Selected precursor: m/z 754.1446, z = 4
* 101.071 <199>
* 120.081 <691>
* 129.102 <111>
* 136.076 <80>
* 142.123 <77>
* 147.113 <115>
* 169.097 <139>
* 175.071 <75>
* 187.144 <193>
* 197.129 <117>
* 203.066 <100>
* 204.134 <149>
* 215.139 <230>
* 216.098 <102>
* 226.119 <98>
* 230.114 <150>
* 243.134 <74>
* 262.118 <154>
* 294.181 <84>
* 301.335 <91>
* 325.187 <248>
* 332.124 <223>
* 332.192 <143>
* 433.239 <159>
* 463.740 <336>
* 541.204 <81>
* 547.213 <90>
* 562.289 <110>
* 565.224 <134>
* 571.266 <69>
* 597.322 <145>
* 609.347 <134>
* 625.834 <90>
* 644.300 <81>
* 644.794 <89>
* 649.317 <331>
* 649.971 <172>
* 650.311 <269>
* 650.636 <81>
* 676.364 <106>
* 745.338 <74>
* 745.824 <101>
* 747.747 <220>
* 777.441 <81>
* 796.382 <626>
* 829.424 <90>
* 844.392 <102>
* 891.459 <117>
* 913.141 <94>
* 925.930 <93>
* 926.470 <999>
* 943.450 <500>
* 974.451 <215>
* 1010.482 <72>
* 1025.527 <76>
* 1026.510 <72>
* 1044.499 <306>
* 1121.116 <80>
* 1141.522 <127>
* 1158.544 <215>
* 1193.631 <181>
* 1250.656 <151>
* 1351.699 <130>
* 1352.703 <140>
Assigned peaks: 147.113 y1+ +K | 294.181 y2+ +F | 829.424 y6+ | 926.470 y7+ +P | 463.740 y7++ | 1025.527 y8+ +V | 1193.631 y10+ +PA | 597.322 y10++ | 1250.656 y11+ +G | 625.834 y11++ | 1351.699 y12+ +T | 676.364 y12++ | 1121.116 y20++ | 747.747 y20+++ | 215.139 b2+ +IT | 1026.510 b8+ | 129.102 y1-H2O+ | 562.289 y4-NH3+ | 197.129 b2-H2O+ | 325.187 b3-H2O+ | 187.144 a2+ | 169.097 int. PA | 226.119 int. GPA | 230.114 int. TQ | 609.347 int. PRLQN | 101.071 Q immonium | 120.081 F immonium | 136.076 Y immonium | 1352.703 y12+ isotope
Plausible peptides:
#1 ITQWEDPRLQNPAITGPAVPYSREFK (strong, 90%)
Modified residues: none | Share of listed intensity explained: 50% | Cleavages seen: 11 of 25 | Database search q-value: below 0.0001 | Protein match: E3 ubiquitin-protein ligase NEDD4-like (Nedd4l, Q8CFI0) | Location: 602-627 | Protein's organism: Mus musculus | Neutral mass: 3012.549 Da

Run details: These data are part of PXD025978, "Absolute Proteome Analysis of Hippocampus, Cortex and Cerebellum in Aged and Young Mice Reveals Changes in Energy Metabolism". The sample analysed here came from Mus musculus. Experimental condition: strain: C57BL/10J; extract: SDS lysate, MED FASP LysC and trypsin digest. Cleaved with trypsin. Fragmentation was carried out by HCD, with Q Exactive HF as the instrument.